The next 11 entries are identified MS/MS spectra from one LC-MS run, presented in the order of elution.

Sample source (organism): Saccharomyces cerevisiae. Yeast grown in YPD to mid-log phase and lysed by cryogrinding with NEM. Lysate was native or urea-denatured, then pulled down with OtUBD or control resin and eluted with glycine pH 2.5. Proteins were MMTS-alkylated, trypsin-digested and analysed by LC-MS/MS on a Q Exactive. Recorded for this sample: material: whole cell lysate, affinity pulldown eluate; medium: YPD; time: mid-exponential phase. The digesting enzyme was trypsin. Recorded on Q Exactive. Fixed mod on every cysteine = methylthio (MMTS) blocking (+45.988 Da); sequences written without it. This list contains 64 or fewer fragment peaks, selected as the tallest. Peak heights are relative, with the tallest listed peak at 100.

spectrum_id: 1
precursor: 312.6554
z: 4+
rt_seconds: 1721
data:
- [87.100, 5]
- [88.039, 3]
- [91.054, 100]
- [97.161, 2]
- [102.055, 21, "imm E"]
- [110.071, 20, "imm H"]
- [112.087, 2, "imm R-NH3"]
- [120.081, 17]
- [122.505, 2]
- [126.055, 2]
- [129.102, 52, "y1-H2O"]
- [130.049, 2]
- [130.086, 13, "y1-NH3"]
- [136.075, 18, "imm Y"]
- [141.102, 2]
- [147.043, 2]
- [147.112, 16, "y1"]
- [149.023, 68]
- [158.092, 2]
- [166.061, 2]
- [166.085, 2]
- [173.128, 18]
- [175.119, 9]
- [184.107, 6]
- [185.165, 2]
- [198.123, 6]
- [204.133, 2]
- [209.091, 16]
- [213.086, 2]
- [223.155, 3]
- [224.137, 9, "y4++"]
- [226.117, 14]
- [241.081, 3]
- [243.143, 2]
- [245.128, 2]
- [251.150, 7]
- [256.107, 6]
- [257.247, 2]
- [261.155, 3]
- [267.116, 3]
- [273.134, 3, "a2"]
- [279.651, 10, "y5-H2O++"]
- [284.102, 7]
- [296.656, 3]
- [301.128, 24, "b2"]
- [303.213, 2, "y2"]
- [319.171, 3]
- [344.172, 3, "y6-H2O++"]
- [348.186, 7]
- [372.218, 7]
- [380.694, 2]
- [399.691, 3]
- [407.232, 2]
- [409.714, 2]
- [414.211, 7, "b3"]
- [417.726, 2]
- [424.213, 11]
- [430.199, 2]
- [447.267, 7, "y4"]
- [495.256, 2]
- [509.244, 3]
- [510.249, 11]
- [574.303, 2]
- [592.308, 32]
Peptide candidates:
1. YHIEEEGSRK, probability 0.98
Molecular formula: C53H82N16O19
Precursor mass error: -1.4 ppm
Intensity explained: 34%
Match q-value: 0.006
Protein match: Phosphoglycerate kinase (PGK1, P00560)

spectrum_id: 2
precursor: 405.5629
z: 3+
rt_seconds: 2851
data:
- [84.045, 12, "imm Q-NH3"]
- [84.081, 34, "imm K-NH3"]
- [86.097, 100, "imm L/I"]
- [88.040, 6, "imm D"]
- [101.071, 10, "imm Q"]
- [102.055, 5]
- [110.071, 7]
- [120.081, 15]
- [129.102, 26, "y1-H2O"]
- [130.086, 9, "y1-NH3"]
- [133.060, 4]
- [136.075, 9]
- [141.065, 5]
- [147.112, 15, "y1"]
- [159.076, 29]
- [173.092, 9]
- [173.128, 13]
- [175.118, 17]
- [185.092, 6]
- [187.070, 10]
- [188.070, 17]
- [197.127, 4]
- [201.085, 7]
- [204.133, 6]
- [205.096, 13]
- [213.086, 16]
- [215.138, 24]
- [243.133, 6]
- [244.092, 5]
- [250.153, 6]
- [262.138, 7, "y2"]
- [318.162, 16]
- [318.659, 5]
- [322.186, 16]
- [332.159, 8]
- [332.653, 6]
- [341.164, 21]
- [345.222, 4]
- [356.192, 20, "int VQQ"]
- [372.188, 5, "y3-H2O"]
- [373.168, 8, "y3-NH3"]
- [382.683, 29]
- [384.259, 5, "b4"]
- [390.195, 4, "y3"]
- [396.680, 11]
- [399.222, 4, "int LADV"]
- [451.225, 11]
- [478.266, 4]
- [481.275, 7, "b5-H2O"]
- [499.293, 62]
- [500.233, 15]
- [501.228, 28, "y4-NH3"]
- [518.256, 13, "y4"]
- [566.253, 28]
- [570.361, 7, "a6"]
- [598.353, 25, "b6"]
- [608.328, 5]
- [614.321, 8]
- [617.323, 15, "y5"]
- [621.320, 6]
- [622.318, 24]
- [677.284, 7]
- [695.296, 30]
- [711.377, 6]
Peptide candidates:
1. KALADVVQQDK, probability 0.99
Molecular formula: C52H91N15O18
Precursor mass error: +0.2 ppm
Intensity explained: 39%
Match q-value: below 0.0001
Protein match: FACT complex subunit SPT16 (SPT16, P32558)

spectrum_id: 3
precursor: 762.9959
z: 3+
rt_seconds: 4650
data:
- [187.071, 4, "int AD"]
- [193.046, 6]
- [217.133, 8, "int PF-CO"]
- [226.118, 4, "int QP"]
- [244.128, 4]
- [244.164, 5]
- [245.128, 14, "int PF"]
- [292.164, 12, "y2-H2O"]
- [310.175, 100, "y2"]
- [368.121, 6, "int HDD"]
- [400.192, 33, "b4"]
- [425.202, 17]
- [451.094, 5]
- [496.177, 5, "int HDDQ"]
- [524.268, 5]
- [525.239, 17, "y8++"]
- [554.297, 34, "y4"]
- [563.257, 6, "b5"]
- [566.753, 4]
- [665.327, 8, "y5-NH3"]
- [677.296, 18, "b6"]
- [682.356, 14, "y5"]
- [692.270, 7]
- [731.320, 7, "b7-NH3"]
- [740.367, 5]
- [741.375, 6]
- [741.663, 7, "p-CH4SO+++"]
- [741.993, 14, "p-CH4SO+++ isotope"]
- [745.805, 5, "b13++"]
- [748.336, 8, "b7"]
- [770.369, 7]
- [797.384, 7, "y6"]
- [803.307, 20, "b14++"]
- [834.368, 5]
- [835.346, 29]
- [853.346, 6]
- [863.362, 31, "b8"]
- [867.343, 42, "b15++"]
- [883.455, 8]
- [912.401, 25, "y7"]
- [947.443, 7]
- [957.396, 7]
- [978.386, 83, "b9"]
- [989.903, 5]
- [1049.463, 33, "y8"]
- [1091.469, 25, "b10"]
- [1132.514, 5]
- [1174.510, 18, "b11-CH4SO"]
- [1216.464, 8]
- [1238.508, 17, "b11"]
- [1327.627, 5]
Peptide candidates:
1. RGADYNADDLM[Oxidation]HDDQPFYK, probability 0.99
Molecular formula: C98H139N27O35S
Precursor mass error: +0.5 ppm
Intensity explained: 80%
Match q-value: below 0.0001
Protein match: Low-affinity glucose transporter HXT1 (HXT1, P32465)

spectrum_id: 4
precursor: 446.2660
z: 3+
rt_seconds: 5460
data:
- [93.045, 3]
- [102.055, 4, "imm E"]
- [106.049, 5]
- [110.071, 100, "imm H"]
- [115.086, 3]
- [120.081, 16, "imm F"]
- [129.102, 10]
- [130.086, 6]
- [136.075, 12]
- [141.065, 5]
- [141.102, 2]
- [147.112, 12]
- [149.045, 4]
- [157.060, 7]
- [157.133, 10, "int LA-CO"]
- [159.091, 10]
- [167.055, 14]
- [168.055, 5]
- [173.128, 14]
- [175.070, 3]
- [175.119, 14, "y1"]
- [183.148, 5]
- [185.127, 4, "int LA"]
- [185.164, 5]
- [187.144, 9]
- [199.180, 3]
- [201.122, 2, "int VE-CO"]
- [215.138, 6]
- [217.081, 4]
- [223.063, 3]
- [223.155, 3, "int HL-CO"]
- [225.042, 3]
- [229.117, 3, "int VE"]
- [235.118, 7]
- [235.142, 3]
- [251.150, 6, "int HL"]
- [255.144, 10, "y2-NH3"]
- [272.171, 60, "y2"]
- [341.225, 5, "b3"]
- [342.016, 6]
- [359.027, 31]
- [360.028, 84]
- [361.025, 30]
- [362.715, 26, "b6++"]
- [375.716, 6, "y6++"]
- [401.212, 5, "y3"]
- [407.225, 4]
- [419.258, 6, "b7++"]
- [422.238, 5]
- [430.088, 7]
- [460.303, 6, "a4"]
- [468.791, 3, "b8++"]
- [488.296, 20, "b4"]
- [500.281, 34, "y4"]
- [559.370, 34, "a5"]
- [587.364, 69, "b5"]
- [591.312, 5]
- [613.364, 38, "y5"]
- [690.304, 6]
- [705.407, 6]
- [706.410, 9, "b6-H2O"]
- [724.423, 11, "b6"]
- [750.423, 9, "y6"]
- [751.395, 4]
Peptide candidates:
1. RLAFVHLVEPR, probability 0.99
Molecular formula: C62H101N19O14
Precursor mass error: -1.0 ppm
Intensity explained: 59%
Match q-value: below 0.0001

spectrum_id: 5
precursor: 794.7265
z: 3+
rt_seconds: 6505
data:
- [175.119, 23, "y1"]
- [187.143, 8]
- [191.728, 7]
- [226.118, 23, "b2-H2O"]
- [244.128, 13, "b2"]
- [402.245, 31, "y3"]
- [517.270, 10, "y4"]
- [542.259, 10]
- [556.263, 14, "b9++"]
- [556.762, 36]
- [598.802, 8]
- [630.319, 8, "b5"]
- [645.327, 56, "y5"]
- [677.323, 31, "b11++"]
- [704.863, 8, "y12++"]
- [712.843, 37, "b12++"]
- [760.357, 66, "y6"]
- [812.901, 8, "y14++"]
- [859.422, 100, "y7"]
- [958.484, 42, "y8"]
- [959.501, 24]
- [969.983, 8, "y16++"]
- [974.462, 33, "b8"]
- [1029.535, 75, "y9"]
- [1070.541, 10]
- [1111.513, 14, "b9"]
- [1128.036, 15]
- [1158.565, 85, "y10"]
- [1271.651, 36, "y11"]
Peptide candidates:
1. KDSLWQSEHLEAVVDQDVQR, probability 0.99
Molecular formula: C102H160N30O36
Precursor mass error: -1.5 ppm
Intensity explained: 86%
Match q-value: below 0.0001
Protein match: Fatty acid synthase subunit beta (FAS1, P07149)

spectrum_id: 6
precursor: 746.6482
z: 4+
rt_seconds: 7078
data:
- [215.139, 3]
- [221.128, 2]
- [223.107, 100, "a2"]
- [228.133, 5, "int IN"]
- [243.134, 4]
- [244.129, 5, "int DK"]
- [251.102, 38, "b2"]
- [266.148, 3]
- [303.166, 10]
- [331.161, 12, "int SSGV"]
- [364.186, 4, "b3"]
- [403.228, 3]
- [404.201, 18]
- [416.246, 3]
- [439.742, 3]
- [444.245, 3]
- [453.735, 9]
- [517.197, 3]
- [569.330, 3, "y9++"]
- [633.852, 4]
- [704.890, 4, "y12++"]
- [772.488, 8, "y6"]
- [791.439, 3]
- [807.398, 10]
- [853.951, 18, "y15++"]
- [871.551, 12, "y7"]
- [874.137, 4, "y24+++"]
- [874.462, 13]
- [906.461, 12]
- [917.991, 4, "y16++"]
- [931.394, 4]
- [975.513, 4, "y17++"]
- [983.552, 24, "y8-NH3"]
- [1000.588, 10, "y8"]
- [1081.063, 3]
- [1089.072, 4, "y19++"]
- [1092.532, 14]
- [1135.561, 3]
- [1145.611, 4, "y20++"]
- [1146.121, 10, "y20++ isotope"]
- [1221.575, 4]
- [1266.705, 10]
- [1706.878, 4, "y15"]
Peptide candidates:
1. SYISSGVINLDKPSNPSSHEVVAWIKR, probability 0.90
Molecular formula: C133H211N37O41
Precursor mass error: +2.5 ppm
Intensity explained: 66%
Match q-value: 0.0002
Protein match: H/ACA ribonucleoprotein complex subunit CBF5 (CBF5, P33322)

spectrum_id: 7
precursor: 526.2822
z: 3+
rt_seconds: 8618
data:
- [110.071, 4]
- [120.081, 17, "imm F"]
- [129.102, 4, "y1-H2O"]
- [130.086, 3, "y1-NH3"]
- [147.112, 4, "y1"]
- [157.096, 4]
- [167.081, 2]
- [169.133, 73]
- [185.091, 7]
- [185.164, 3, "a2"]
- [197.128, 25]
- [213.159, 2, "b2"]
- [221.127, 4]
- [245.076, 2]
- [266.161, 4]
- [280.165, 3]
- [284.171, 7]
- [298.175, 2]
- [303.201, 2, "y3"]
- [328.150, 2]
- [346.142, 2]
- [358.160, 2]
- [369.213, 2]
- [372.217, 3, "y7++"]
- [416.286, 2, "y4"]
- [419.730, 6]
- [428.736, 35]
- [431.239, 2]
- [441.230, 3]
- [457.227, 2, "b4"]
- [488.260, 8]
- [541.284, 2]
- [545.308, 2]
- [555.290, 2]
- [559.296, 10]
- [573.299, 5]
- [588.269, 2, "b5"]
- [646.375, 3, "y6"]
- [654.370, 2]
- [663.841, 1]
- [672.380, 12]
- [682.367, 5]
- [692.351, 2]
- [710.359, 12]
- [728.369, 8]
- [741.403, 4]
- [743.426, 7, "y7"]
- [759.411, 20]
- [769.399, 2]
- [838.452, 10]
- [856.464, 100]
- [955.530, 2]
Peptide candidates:
1. VLEDMVFPTEIVGK, probability 0.90
Molecular formula: C72H117N15O22S
Precursor mass error: +1.9 ppm
Intensity explained: 12%
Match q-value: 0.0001
Protein match: Small ribosomal subunit protein eS7B (RPS7B, P48164)

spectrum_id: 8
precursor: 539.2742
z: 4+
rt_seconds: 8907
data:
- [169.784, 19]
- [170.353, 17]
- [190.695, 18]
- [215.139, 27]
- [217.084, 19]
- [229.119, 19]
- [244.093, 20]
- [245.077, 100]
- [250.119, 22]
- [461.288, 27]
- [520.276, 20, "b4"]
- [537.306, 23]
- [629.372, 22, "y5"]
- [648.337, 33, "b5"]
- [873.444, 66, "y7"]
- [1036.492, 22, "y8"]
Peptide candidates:
1. KYLDQIDELYEDFHVVK, probability 0.90
Molecular formula: C100H148N22O31
Precursor mass error: -0.2 ppm
Intensity explained: 34%
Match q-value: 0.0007
Protein match: ATPase GET3 (GET3, Q12154)

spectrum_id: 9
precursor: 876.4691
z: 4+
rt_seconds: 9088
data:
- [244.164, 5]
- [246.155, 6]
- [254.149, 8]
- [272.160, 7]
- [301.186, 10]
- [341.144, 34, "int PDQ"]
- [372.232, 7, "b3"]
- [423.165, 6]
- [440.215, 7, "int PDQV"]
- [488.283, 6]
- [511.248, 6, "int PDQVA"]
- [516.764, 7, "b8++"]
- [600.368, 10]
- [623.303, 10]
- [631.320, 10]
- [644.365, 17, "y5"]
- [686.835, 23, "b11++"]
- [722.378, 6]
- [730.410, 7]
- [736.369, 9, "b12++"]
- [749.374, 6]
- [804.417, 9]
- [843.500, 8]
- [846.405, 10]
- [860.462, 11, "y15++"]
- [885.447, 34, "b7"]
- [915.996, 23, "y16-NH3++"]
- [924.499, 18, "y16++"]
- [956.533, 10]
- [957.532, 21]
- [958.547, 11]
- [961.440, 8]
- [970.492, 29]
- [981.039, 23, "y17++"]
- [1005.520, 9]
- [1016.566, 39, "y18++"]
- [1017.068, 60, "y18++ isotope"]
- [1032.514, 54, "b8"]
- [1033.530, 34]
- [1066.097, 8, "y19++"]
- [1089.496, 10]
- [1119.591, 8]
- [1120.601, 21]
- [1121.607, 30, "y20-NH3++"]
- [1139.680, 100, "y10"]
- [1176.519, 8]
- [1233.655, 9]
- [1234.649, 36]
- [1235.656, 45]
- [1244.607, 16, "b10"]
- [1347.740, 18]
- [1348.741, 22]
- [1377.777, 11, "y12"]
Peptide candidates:
1. SKRPWTEFPDQVAIQLNDTHPTLAIVELQR, probability 0.90
Molecular formula: C157H248N44O47
Precursor mass error: +3.0 ppm
Intensity explained: 56%
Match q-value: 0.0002
Protein match: Glycogen phosphorylase (GPH1, P06738)
Probably mixed in: LASMLNYNLESLVGPK [z=2] - y2 = 244.164; b3 = 272.160; y3 = 301.186; y6 = 600.368; y9 = 956.533

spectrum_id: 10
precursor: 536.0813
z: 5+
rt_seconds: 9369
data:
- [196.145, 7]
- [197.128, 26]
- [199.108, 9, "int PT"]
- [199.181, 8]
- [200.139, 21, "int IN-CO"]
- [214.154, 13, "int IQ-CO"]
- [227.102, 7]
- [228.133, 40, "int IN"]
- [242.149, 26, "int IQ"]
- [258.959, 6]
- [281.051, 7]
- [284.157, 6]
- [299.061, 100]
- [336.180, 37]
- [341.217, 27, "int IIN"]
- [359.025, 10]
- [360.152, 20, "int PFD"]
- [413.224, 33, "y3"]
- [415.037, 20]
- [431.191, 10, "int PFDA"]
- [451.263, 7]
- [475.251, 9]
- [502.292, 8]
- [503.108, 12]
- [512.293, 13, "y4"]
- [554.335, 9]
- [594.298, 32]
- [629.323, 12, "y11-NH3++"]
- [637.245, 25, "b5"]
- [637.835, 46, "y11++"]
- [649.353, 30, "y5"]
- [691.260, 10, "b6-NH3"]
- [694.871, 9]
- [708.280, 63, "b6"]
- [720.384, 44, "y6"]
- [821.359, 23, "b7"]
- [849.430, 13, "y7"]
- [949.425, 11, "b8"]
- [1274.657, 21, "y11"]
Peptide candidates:
1. KCPFDAIQIINLPTNLEAHVTHR, probability 0.90
Molecular formula: C118H190N34O33S2
Precursor mass error: +0.9 ppm
Intensity explained: 61%
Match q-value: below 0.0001
Protein match: Translation initiation factor RLI1 (RLI1, Q03195)

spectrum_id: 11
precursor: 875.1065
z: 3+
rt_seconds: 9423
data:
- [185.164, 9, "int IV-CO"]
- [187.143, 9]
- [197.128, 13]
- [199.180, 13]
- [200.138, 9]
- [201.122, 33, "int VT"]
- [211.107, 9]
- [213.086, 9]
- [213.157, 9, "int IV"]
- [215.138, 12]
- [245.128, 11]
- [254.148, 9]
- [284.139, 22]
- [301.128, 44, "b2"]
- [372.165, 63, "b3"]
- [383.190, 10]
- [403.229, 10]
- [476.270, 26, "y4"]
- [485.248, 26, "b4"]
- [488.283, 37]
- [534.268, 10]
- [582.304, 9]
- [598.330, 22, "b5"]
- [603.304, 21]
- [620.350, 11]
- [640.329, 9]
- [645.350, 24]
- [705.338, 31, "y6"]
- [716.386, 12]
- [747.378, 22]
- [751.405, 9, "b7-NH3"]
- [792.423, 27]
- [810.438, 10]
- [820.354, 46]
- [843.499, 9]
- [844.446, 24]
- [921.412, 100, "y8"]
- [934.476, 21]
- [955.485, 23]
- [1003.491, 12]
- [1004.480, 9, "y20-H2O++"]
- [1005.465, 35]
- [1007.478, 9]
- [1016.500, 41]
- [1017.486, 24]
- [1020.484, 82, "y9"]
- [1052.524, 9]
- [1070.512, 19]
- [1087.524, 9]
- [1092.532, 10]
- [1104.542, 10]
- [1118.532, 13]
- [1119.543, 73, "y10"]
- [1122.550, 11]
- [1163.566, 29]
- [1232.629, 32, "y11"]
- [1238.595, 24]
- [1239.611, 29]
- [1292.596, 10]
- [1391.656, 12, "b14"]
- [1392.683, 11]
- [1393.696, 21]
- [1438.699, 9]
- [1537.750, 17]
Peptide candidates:
1. NWALLGLGSGSDGYIVVTDNDSIEK, probability 0.90
Molecular formula: C115H179N29O41
Precursor mass error: +6.2 ppm
Intensity explained: 42%
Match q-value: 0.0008
Protein match: Ubiquitin-activating enzyme E1 1 (UBA1, P22515)